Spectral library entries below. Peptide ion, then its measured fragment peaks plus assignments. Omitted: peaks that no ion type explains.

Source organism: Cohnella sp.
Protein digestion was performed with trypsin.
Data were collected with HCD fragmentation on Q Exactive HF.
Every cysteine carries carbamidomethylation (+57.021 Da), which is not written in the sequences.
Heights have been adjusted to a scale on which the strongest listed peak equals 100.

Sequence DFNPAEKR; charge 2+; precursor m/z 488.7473
102.0553;8 (immonium E)
120.0813;19 (immonium F)
175.1193;22 (y1+)
235.1080;98 (a2+)
263.1029;38 (b2+)
300.6770;26 (y5++)
303.2145;15 (y2+)
349.1869;6 (y6-NH3++)
357.6978;23 (y6++)
377.1456;8 (b3+)
431.2318;6 (y7++)
503.2968;9 (y4+)
600.3468;100 (y5+)
697.3621;12 (y6-NH3+)
714.3896;34 (y6+)
Reliability: 99%